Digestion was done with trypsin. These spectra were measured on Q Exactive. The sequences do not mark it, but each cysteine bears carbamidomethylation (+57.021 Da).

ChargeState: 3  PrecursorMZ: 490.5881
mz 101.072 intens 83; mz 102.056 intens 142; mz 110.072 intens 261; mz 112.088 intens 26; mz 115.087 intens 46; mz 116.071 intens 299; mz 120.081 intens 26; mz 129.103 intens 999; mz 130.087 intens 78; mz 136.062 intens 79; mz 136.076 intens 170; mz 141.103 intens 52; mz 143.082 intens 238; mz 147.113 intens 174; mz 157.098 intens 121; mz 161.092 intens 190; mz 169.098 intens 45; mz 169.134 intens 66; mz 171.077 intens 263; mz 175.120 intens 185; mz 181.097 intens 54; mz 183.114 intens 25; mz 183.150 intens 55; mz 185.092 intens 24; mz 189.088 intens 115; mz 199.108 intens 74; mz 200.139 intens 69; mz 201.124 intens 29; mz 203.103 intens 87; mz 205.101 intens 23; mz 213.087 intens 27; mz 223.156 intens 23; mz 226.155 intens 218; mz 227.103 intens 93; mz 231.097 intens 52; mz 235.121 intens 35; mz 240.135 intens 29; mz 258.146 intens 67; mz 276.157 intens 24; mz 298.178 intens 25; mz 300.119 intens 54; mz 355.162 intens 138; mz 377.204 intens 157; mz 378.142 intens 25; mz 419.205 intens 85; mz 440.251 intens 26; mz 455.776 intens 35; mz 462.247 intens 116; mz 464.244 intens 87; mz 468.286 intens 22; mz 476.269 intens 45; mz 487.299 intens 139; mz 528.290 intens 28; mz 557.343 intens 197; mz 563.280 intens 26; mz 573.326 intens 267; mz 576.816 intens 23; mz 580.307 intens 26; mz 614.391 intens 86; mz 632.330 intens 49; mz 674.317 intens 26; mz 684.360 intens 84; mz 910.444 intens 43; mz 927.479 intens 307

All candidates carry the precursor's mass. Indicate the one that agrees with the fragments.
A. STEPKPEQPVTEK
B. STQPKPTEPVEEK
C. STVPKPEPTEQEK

Chosen: A (STEPKPEQPVTEK).

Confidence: confident, 99%
Fragment ions: 101.072: imm Q, 102.056: imm E, 129.103: y_1-H2O, 130.087: y_1-NH3, 147.113: y_1, 161.092: a_2, 171.077: b_2-H2O, 189.088: b_2, 258.146: y_2-H2O, 276.157: y_2, 298.178: int PVT, 300.119: b_3-H2O, 355.162: int PEQ, 377.204: y_3, 464.244: y_8(2+), 476.269: y_4, 528.290: y_9(2+), 573.326: y_5, 576.816: y_10(2+), 580.307: int PKPEQ, 632.330: y_11-H2O(2+), 684.360: y_6-NH3, 910.444: y_8-NH3, 927.479: y_8